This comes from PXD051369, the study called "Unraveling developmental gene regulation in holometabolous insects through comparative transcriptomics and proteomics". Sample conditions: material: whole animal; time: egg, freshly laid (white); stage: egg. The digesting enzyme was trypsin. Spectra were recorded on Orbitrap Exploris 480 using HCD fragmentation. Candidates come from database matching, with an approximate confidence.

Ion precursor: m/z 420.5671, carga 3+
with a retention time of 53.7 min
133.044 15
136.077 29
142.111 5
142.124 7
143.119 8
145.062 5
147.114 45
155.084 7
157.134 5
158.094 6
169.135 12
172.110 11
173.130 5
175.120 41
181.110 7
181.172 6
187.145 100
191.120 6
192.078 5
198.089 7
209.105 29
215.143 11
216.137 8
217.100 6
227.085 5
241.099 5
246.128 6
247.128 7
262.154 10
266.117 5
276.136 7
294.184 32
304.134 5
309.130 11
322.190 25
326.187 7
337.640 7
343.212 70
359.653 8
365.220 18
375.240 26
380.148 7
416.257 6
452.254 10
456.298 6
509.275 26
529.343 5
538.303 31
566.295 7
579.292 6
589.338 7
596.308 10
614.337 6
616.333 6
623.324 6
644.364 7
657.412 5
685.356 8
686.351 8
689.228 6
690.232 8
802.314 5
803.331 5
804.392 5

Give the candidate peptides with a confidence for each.
SKVTLDC[Carbamidomethyl]IPAR
Certainty: 0.99

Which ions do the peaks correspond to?
mz,ion
133.044,Imm-C(cam)
158.094,y(1)-NH3+
172.110,y(3)++
175.120,y(1)+
216.137,b(2)+
326.187,y(3)-NH3+
343.212,y(3)+
416.257,b(4)+
456.298,y(4)+
529.343,b(5)+
616.333,y(5)+
644.364,b(6)+
804.392,b(7)+

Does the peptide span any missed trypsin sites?
The peptide has 1, after K2.

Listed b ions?
b2, b4, b5, b6 and b7.

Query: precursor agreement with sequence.
The m/z should be 420.5641 in theory, so the error is +7.2 ppm.